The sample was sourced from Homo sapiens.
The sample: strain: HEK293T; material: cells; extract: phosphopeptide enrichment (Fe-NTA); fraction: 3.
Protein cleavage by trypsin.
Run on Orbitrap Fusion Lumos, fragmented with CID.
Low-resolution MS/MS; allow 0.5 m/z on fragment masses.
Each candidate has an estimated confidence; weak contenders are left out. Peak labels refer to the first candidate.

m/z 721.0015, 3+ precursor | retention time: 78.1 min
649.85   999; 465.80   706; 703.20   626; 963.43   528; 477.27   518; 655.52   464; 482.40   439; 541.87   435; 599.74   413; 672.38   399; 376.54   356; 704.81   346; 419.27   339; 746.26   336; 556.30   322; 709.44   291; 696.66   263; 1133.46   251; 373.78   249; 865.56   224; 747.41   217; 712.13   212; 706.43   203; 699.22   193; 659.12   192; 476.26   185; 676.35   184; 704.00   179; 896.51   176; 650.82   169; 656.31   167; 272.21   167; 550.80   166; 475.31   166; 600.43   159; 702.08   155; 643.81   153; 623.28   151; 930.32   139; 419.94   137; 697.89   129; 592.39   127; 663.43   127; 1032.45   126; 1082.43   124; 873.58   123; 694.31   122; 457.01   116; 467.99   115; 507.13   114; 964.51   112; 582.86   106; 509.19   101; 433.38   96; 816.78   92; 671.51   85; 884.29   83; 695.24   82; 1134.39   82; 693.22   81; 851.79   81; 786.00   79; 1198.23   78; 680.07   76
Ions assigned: 465.80 = y8++ | 963.43 = b7 | 477.27 = b8-H3PO4++ | 482.40 = y4 | 599.74 = y10++ | 704.81 = y12++ | 746.26 = y6 | 556.30 = y9++ | 1133.46 = b9-H3PO4 | 373.78 = y6++ | 865.56 = b7-H3PO4 | 896.51 = b15-H3PO4++ | 272.21 = y2 | 550.80 = y10-H3PO4++ | 930.32 = y8 | 1032.45 = b8-H2O | 964.51 = b7 isotope | 816.78 = y14++ | 1134.39 = b9-H3PO4 isotope | 1198.23 = y10
Likeliest peptide: (+229.16)-IVSGS(+79.97)PIST(+79.97)PSPS(+79.97)PLPR (confidence 0.65); or (+229.16)-IVS(+79.97)GSPIST(+79.97)PSPS(+79.97)PLPR (confidence 0.15); or another sequence or form (confidence 0.20)
Neutral mass: 2159.983 Da